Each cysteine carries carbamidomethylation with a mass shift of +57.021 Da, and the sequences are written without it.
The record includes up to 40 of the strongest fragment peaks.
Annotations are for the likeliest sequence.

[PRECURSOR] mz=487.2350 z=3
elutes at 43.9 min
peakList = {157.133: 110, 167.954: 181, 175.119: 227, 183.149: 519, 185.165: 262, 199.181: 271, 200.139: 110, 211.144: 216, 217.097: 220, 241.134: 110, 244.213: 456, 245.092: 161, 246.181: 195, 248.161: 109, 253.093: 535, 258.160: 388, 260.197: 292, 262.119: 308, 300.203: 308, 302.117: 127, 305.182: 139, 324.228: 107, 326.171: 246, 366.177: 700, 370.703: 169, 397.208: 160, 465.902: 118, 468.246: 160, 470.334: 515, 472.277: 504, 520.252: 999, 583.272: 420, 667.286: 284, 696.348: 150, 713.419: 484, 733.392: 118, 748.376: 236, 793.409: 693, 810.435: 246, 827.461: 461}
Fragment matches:
305.18  y3 +SAK
468.25  y4 +Y
583.27  y5 +D
793.41  y7 +PI
397.21  y7 2+
253.09  b2 +DH
366.18  b3 +L
520.25  b5 +PG
667.29  b6 +M[+15.9949]
200.14  y2-H2O
465.90  prec-CH4SO 3+
302.12  PGM[+15.9949] internal
326.17  PID internal
Leading candidate: DHLPGM[+15.9949]PIDYSAK
Assignment confidence: very high
Runners-up: none
PTMs: oxidation on M6 | Elemental formula: C64H98N16O21S | Precursor mass error: +1.3 ppm | Backbone bonds with an ion: 7 of 12 | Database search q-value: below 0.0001 | Source protein: Serine/threonine-protein phosphatase 2A 55 kDa regulatory subunit B (EHI_148170, C4LSY7) | Species: Entamoeba histolytica | Order not shown by the fragments: D1-H2, P4-G5, P7-I8, S11-K13

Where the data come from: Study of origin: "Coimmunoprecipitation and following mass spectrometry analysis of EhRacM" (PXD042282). The sample was sourced from Entamoeba histolytica HM-1:IMSS. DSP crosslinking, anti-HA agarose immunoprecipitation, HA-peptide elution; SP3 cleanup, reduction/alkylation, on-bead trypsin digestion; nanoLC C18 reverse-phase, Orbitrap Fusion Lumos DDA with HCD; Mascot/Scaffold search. Experimental condition: strain: HM-1:IMSS; material: trophozoites; genotype: HA-EhRacM overexpression; treatment: DSP crosslinking; medium: BIS medium; extract: anti-HA co-immunoprecipitation eluate. Digest: trypsin. Instrument: Orbitrap Fusion Lumos.